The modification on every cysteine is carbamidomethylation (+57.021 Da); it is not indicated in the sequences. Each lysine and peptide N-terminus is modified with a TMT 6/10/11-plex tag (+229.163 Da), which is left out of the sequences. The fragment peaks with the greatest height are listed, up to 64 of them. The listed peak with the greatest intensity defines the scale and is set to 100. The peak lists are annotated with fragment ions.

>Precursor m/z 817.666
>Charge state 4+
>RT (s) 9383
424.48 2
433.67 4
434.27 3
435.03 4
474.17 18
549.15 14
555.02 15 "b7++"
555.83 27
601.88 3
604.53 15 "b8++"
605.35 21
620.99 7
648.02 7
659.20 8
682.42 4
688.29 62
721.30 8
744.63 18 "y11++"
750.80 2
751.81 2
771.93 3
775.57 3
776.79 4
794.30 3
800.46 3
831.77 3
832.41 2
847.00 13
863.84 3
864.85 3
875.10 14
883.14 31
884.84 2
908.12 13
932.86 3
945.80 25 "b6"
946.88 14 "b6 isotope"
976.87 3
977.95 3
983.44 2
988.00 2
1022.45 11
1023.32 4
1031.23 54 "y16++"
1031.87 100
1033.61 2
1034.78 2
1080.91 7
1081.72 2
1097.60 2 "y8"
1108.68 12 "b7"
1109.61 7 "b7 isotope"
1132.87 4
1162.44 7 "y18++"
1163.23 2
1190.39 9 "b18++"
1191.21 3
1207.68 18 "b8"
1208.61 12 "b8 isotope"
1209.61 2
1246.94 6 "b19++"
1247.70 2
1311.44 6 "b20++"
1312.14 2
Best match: DQFPEVYVPTVFENYIADIEVDGK with a sodium ion in place of a proton (+21.982 Da) (unlocalised)
Confidence: low, 40%
Observed mass: 3266.635 Da

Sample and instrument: The sample was taken from Homo sapiens. The proteins underwent trypsin digestion. Spectra from Orbitrap Fusion Lumos, fragmentation method CID. Fragment tolerance: 0.5 m/z.